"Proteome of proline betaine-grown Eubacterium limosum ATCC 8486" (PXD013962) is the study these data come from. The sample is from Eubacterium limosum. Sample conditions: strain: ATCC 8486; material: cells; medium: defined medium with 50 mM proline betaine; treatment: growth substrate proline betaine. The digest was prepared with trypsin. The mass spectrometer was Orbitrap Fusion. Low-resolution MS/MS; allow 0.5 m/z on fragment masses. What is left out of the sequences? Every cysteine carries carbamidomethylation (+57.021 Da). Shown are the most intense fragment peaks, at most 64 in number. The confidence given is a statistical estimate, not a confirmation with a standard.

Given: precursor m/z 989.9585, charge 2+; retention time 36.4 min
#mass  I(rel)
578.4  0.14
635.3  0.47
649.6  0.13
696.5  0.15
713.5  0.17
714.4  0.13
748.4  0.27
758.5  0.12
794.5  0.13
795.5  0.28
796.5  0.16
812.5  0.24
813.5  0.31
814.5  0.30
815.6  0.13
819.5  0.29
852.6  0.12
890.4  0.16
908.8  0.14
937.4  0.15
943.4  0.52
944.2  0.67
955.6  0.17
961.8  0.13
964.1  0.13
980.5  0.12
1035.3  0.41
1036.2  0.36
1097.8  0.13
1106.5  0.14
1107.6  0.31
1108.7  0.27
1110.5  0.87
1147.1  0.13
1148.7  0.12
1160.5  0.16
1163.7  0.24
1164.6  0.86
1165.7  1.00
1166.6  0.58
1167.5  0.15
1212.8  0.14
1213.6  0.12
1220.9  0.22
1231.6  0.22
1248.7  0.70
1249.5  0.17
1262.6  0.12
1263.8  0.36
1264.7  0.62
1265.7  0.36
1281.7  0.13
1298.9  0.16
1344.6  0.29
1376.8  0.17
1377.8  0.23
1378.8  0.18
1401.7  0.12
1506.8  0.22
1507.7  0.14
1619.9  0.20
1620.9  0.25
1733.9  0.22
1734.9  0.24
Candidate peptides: {"EFEEYYDLAALGGLCTK": "85%"}
Theoretical neutral mass: 1977.9030 Da | Error: -0.3 ppm | Bonds covered: 6 of 16 | Protein: Dihydroorotate dehydrogenase (pyrD, A0AAC9QSY9) | Taxon: Eubacterium limosum | Residues the ladder does not order: E1-Y5, Y6-L8, G13-K17
What each peak is: 578.4: y5+; 635.3: y6+; 748.4: y7+; 819.5: y8+; 890.4: y9+; 1160.5: b9+; 1231.6: b10+; 1281.7: y12+; 1344.6: b11+; 1401.7: b12+